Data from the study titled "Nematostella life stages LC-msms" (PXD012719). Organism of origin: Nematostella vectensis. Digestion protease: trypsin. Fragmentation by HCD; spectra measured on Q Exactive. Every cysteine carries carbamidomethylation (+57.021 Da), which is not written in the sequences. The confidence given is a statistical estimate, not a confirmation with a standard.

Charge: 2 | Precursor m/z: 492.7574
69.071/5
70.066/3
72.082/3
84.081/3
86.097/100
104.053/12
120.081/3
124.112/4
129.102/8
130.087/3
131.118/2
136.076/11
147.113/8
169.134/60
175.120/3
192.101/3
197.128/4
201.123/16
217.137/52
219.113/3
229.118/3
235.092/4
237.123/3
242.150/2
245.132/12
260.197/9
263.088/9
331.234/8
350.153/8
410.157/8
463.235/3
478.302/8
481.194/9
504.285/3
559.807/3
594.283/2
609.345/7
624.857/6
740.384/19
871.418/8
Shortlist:
1. IMMMFALK	0.99
Mods: none; Chemical formula: C45H77N9O9S3; Precursor error: -0.4 ppm; Explained intensity: 69%; Bonds covered: 7 of 7; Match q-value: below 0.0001; Protein match: CLIC N-terminal domain-containing protein (NEMVEDRAFT_v1g242968, A7S5C0); Location: 32-39; Protein's organism: Nematostella vectensis
Annotated peaks:
69.071/5 "unknown"
70.066/3 "unknown"
72.082/3 "unknown"
84.081/3 "immonium K-NH3"
86.097/100 "immonium L/I"
104.053/12 "immonium M"
120.081/3 "immonium F"
124.112/4 "unknown"
129.102/8 "y1-H2O"
130.087/3 "y1-NH3"
131.118/2 "unknown"
136.076/11 "unknown"
147.113/8 "y1"
169.134/60 "unknown"
175.120/3 "unknown"
192.101/3 "unknown"
197.128/4 "unknown"
201.123/16 "unknown"
217.137/52 "a2"
219.113/3 "FA internal"
229.118/3 "unknown"
235.092/4 "MM-CO internal"
237.123/3 "unknown"
242.150/2 "unknown"
245.132/12 "b2"
260.197/9 "y2"
263.088/9 "MM internal"
331.234/8 "y3"
350.153/8 "MFA internal"
410.157/8 "MMF internal"
463.235/3 "MFAL internal"
478.302/8 "y4"
481.194/9 "MMFA internal"
504.285/3 "unknown"
559.807/3 "unknown"
594.283/2 "unknown"
609.345/7 "y5"
624.857/6 "unknown"
740.384/19 "y6"
871.418/8 "y7"